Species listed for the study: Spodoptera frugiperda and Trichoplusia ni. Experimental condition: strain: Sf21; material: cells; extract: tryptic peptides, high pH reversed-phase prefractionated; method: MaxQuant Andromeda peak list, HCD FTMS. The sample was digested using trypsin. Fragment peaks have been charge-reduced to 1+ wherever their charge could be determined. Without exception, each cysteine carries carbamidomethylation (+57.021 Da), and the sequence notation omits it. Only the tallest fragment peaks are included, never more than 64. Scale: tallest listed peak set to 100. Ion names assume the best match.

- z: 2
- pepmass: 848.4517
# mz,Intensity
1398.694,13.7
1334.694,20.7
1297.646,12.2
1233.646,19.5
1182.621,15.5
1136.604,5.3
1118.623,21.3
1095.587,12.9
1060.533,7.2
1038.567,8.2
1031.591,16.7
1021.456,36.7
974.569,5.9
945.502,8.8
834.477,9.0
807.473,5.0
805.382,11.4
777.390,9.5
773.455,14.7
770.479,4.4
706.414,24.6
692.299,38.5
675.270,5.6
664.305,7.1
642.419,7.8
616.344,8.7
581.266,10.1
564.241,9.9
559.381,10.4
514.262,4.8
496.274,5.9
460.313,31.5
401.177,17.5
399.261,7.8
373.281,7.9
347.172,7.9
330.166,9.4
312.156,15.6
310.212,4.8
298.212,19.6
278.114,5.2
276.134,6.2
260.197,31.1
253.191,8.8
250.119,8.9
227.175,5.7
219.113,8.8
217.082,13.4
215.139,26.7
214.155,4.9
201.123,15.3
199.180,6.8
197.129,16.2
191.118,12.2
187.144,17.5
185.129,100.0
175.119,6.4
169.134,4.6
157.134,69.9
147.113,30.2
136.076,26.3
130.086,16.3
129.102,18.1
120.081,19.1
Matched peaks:
| m/z | ion |
|---|---|
| 120.081 | imm F |
| 129.102 | y1-H2O |
| 130.086 | y1-NH3 |
| 147.113 | y1 |
| 157.134 | a2 |
| 185.129 | b2 |
| 187.144 | internal LT-CO |
| 197.129 | internal LT-H2O |
| 199.180 | internal LL-CO |
| 201.123 | internal SL |
| 215.139 | internal LT |
| 217.082 | internal TD |
| 227.175 | internal LL |
| 260.197 | y2 |
| 276.134 | internal FQ |
| 298.212 | b3 |
| 312.156 | internal LTD-H2O |
| 330.166 | internal LTD |
| 373.281 | y3 |
| 399.261 | b4 |
| 460.313 | y4 |
| 496.274 | b5-H2O |
| 559.381 | y5 |
| 642.419 | y6-CH4SO |
| 706.414 | y6 |
| 770.479 | y7-CH4SO |
| 834.477 | y7 |
| 974.569 | y9-CH4SO |
| 1031.591 | y10-CH4SO |
| 1038.567 | y9 |
| 1095.587 | y10 |
| 1118.623 | y11-CH4SO |
| 1182.621 | y11 |
| 1233.646 | y12-CH4SO |
| 1297.646 | y12 |
| 1334.694 | y13-CH4SO |
| 1398.694 | y13 |
Sequence: ALLTDSGGFQM(+15.99)VSLLK
Estimated confidence: high
PTMs: oxidation on M11; Elemental formula: C75H126N18O24S; Theoretical neutral mass: 1694.8913 Da; Precursor error: -1.5 ppm; Bonds covered: 13 of 15; Observed mass: 1694.889 Da